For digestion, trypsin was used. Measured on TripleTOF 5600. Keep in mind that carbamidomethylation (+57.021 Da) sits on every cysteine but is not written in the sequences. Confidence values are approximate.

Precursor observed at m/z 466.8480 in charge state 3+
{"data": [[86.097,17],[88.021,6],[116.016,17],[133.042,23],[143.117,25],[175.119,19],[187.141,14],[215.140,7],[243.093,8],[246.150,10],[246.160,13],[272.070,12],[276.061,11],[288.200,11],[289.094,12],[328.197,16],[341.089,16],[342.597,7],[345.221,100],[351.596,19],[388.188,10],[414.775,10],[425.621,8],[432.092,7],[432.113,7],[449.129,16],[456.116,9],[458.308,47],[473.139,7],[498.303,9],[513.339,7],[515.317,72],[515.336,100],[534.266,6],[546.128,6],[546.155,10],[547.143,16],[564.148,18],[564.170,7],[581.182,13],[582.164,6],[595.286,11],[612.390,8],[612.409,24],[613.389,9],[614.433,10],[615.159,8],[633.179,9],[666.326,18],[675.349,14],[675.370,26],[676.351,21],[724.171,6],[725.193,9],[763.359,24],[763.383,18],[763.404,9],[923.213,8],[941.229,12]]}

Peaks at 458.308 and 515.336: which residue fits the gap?
The gap equals 57.028 and corresponds to glycine (G), which has a residue mass of 57.021.

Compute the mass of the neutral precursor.
1397.522 Da, i.e. (m/z − 1.00728) × 3.

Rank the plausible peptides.
QCCDCCGLGLR
Certainty: 0.99
Competing matches: none found

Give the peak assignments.
ion	m/z
immonium L/I	86.097
immonium C(cam)	133.042
y1	175.119
b2-17	272.070
int(CD)	276.061
y2	288.200
b2	289.094
y3-17	328.197
y3	345.221
b3-17	432.092
b3	449.129
y4	458.308
y5-17	498.303
y5	515.336
b4	564.148
y6	675.370
b5	724.171
b7-18	923.213
b7	941.229

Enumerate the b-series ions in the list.
b2, b3, b4, b5 and b7.

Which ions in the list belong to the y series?
y1, y2, y3, y4, y5 and y6.

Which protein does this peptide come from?
Fibulin-2 (FBLN2, P98095), residues 517 to 527.